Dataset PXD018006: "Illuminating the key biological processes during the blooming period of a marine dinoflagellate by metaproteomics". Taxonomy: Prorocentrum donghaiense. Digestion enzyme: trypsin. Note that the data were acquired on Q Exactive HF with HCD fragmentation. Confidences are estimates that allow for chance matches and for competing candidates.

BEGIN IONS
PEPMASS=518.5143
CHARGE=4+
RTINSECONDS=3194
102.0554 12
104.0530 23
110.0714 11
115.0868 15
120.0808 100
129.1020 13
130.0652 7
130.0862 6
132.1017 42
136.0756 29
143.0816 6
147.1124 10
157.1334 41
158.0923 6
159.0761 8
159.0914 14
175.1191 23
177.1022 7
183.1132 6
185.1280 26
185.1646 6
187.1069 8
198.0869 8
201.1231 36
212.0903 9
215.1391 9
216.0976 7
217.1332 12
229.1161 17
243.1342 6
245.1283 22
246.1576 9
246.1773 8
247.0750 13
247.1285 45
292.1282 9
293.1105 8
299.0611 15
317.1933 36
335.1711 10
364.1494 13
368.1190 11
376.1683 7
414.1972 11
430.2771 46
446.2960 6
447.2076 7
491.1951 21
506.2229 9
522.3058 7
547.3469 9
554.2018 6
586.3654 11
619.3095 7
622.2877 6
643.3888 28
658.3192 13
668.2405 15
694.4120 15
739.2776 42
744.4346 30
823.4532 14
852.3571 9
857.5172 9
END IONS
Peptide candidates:
1. DDHWNAIASGFLTGGVLAAR, probability 0.99
Mods: none; Calculated monoisotopic mass: 2070.0283 Da; Precursor error: -0.1 ppm; Matched intensity: 42%; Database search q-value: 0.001; Neutral mass: 2070.028 Da
Annotation:
120.0808  immonium F
430.2771  y4
739.2776  b6
317.1933  y3
744.4346  y8
643.3888  y7
175.1191  y1
668.2405  b5
159.0914  immonium W
368.1190  b3
110.0714  immonium H
586.3654  y6
292.1282  int. SGF
857.5172  y9
852.3571  b7
246.1576  y2
198.0869  int. ASG-H2O
216.0976  int. ASG
522.3058  y11-H2O^2+
554.2018  b4
158.0923  y1-NH3